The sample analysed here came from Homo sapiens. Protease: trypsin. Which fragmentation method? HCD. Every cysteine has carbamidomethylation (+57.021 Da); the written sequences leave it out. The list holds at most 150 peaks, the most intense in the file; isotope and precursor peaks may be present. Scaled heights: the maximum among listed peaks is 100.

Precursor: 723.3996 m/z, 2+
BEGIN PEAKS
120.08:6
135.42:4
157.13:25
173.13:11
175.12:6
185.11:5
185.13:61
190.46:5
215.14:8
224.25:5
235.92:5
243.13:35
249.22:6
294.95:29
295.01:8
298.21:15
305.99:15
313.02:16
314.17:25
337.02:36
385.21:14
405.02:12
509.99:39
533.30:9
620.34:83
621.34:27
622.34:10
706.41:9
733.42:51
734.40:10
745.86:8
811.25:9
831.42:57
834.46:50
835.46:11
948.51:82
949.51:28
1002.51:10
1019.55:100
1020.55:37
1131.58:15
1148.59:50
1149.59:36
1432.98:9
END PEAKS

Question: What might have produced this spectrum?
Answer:
1. LALEANTISTASVR - 99%

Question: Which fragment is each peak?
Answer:
m/z 175.12: y1
m/z 533.30: y5
m/z 620.34: y6
m/z 733.42: y7
m/z 834.46: y8
m/z 948.51: y9
m/z 1019.55: y10
m/z 1148.59: y11
m/z 185.13: b2
m/z 298.21: b3
m/z 1002.51: y10-NH3
m/z 157.13: a2
m/z 215.14: TI internal
m/z 243.13: LE internal
m/z 314.17: ALE internal
m/z 385.21: ALEA internal
m/z 621.34: y6 iso1
m/z 622.34: y6 iso2
m/z 835.46: y8 iso1
m/z 949.51: y9 iso1
m/z 1020.55: y10 iso1
m/z 1149.59: y11 iso1

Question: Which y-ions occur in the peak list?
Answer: y1, y5, y6, y7, y8, y9, y10 and y11.

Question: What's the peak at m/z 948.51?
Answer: Assignment for m/z 948.51: y9, i.e. the last 9 residues (NTISTASVR), charge 1+.

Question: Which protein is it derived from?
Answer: Protein cramped-like (CRAMP1, Q96RY5), residues 745 to 758.